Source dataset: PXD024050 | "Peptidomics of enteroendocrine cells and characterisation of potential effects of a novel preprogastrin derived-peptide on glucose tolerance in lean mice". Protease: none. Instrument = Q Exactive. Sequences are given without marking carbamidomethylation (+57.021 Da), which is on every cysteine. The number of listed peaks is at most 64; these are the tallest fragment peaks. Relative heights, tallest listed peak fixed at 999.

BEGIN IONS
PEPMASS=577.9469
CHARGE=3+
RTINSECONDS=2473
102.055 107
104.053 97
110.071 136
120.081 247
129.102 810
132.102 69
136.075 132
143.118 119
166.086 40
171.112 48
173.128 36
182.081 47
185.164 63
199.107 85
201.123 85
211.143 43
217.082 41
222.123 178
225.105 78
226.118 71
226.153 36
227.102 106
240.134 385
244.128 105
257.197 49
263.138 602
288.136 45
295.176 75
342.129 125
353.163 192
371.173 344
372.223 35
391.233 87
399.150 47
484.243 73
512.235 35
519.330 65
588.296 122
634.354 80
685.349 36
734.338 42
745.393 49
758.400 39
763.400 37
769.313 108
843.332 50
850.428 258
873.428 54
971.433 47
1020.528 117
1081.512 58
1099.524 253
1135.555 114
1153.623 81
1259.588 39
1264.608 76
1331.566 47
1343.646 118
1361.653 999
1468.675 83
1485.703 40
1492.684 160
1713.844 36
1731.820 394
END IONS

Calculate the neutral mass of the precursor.
1730.819 Da, found by subtracting 1.00728 from the m/z and multiplying the difference by 3.

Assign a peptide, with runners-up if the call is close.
{"(-17.03)-QKMPEDGLSEDKKPF": 0.99}

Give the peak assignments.
y1+: 166.086
y2+: 263.138
y3+: 391.233
y4+: 519.330
y5+: 634.354
y6+: 763.400
y7+: 850.428
y9+: 1020.528
y10+: 1135.555
y11+: 1264.608
y12+: 1361.653
y13+: 1492.684
b2+: 240.134
b3+: 371.173
b7+: 769.313
y6-H2O+: 745.393
y12-H2O+: 1343.646
b2-H2O+: 222.123
b3-H2O+: 353.163
prec+: 1731.820
GL-CO internal: 143.118
GL internal: 171.112
LS-CO internal: 173.128
PE-CO internal: 199.107
LS internal: 201.123
SE internal: 217.082
KP internal: 226.153
PE internal: 227.102
DK internal: 244.128
KK internal: 257.197
PED internal: 342.129
DKK internal: 372.223
PEDG internal: 399.150
PEDGL internal: 512.235
Imm-E: 102.055
Imm-M: 104.053
Imm-F: 120.081

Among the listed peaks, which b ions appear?
b2, b3 and b7.